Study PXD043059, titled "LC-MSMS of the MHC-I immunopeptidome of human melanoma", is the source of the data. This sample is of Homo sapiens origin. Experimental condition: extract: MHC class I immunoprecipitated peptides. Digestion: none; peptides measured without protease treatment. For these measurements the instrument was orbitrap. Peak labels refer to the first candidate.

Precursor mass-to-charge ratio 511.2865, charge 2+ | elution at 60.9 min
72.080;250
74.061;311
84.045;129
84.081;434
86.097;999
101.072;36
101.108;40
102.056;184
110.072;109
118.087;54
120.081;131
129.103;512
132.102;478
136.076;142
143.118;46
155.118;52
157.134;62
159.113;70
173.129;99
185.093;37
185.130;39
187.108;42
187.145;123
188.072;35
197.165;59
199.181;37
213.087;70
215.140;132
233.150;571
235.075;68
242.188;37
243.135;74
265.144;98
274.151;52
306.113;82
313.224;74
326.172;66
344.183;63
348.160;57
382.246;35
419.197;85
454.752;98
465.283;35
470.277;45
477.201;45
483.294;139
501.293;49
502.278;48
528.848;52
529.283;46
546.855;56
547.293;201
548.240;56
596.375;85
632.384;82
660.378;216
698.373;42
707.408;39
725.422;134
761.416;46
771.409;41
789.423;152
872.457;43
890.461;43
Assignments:
ion	m/z
y1 +L	132.102
y2 +T	233.150
b2 +KL	242.188
b3 +A	313.224
b5 +SM[Oxidation]	547.293
b5++	274.151
b6 +L	660.378
b7 +E	789.423
b8 +T	890.461
y2-H2O	215.140
y3-H2O	344.183
b4-H2O	382.246
b5-CH4SO	483.294
b5-H2O	529.283
b5-H2O++	265.144
b6-CH4SO	596.375
b7-CH4SO	725.422
b7-H2O	771.409
b8-H2O	872.457
a1	101.108
a6	632.384
parent-H2O++	502.278
int(LA-CO)	157.134
int(LA)	185.130
int(SM[Oxidation])	235.075
int(LE)	243.135
int(ASM[Oxidation])	306.113
int(SM[Oxidation]L)	348.160
int(LASM[Oxidation])	419.197
int(SM[Oxidation]LE)	477.201
imm(T)	74.061
imm(E-H2O)	84.045
imm(K-NH3)	84.081
imm(L/I)	86.097
imm(E)	102.056
Possible peptides:
* KLASM[Oxidation]LETL (99%)
Modified residues: oxidation on M5 | Calculated mass: 1020.5525 Da | Precursor error: +5.8 ppm | Matched intensity: 68% | Bonds covered: 6 of 8 | Protein match: Caveolae-associated protein 3 (CAVIN3, Q969G5) | Position in protein: 31-39 | Taxon: Homo sapiens | Precursor neutral mass: 1020.558 Da | Order not fixed by the main ion series: K1-L2, S4-M5